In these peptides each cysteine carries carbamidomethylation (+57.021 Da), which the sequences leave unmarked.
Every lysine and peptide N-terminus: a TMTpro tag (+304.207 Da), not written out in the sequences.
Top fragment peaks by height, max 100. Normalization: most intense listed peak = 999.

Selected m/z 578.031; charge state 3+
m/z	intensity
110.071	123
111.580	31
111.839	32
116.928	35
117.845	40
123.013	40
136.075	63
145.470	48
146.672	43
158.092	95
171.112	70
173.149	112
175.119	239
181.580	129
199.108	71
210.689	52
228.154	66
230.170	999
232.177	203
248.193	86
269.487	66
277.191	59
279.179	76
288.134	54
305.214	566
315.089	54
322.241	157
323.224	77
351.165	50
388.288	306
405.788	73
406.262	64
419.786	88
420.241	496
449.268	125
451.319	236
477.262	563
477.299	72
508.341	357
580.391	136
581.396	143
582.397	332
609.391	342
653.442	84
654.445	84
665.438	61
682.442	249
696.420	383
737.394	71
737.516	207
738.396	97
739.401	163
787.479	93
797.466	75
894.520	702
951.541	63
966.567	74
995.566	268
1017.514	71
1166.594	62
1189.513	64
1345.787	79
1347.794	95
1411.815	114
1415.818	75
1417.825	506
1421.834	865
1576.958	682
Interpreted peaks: {"y1": 451.319, "y2": 508.341, "y3": 609.391, "y4": 696.420, "y5": 797.466, "y6": 894.520, "y7": 995.566, "b1": 737.516, "b2++": 419.786, "cleaved tag": 305.214}
Assignment: KTPTSTGK 0.99
Theoretical neutral mass: 1731.0712 Da
Bond coverage: 7 of 7
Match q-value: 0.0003
Source protein: DNA topoisomerase 2-beta (Top2b, Q64511)
Location: 1304-1311
Species: Mus musculus
Neutral mass: 1731.071 Da
Order not shown by the fragments: none

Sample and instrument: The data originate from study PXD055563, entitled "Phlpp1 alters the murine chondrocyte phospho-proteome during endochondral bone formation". Material from Mus musculus was analysed. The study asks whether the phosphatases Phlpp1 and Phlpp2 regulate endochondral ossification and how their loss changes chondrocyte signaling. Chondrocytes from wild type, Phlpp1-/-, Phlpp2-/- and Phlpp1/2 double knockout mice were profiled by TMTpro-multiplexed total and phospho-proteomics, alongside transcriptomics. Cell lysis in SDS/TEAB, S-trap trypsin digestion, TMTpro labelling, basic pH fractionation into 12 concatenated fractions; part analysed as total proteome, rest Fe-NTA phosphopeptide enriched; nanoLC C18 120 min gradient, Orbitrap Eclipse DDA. Enzyme: trypsin.